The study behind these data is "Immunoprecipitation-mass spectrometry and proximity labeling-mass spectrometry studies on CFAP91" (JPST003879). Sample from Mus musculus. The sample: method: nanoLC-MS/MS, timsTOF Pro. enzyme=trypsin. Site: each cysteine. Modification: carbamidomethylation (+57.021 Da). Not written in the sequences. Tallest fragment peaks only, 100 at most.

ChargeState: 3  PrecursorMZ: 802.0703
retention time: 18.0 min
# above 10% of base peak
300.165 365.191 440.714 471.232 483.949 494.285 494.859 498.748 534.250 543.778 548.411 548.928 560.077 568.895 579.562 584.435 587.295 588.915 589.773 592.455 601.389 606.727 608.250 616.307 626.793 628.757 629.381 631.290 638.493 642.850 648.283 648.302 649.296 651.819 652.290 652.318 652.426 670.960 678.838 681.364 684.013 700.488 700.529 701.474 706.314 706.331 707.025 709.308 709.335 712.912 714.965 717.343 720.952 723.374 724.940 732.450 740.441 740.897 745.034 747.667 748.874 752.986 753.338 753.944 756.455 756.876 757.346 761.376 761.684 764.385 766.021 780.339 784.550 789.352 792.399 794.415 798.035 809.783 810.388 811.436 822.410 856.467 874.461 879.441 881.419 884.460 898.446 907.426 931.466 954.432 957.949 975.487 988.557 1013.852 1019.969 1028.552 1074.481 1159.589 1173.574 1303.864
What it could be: no confident match